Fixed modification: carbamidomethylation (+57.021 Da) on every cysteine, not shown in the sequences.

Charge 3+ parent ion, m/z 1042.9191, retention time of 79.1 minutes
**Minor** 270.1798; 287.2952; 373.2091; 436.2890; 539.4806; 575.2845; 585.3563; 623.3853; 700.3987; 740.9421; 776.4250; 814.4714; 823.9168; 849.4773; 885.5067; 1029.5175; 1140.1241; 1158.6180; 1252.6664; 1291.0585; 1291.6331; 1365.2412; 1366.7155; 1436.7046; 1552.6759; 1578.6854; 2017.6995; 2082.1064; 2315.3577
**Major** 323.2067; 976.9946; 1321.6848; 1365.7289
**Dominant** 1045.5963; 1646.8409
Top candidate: GIVKPQPEPVPPKIPIDYSWAQELGLVR
ID confidence: fairly high
Other contenders: n/a
Formula: C147H232N36O39 | Precursor error: +2.5 ppm | Backbone bonds with an ion: 11 of 27 | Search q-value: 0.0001 | Organism: Aspergillus brasiliensis | Order not shown by the fragments: G1-V3, P5-Q6, P7-E8, P9-V10, P11-I14, P15-I16, S19-W20, Q22-R28
Peaks accounted for:
1646.8409  y14
1045.5963  b10
323.2067  int PPK
1321.6848  y11
1365.2412  y24++
1436.7046  y12
740.9421  b14++
885.5067  y8
1158.6180  y10
623.3853  b6
1252.6664  y22++
2082.1064  y18
823.9168  y14++
436.2890  int PPKI
814.4714  y7
849.4773  b8
270.1798  b3

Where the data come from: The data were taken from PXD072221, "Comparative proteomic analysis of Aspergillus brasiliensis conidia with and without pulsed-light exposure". The sample originates from Aspergillus brasiliensis CBS 101740. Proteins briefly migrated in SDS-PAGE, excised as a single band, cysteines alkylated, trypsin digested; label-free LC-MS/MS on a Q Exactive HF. The enzyme used for digestion was trypsin. These spectra were measured on Q Exactive HF.